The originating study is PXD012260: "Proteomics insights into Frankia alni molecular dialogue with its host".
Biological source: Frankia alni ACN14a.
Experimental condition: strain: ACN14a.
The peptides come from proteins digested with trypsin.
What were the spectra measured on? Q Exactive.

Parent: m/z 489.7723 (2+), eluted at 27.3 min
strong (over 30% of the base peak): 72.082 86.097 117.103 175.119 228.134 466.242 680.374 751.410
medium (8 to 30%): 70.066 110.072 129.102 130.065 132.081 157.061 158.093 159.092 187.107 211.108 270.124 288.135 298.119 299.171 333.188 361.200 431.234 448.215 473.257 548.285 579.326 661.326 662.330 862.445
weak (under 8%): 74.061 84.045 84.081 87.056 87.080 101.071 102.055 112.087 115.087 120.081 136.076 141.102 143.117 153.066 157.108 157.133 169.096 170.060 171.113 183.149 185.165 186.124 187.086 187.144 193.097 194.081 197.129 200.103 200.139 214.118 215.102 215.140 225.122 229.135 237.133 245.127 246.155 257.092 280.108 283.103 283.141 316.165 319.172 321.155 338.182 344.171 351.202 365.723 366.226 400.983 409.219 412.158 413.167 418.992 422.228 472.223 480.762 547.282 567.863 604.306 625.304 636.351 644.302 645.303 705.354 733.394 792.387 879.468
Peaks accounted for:
72.08 → immonium V
74.06 → immonium T
84.05 → immonium Q-NH3
86.10 → immonium L/I
101.07 → immonium Q
112.09 → immonium R-NH3
136.08 → immonium Y
143.12 → int LG-CO
157.11 → y1-H2O
158.09 → y1-NH3
171.11 → int LG
175.12 → y1
187.14 → int TL-CO
197.13 → int TL-H2O
200.10 → int QA
200.14 → a2
211.11 → b2-NH3
215.14 → int TL
228.13 → b2
299.17 → b3
321.16 → y2-NH3
338.18 → y2
409.22 → y3
431.23 → y8-H2O++
466.24 → y4
480.76 → p-H2O++
579.33 → y5
680.37 → y6
733.39 → y7-H2O
751.41 → y7
862.45 → y8-NH3
879.47 → y8
Leading candidate: VQATLGAYR
Match confidence: firm, 99%
Chemical formula: C43H71N13O13; Monoisotopic mass: 977.5294 Da; Precursor error: +0.6 ppm; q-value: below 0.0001; From protein: ABC transporter, substrate-binding protein (FRAAL1556, Q0RQG3); Protein positions: 177-185; Protein's organism: Frankia alni; Observed mass: 977.530 Da; Stretches of unproven order: none
Probably mixed in: EWNVDSAR, charge 2, m/z 488.73; its peaks: y2 246.16, y3 333.19, y4 448.22, y5 547.28, y6 661.33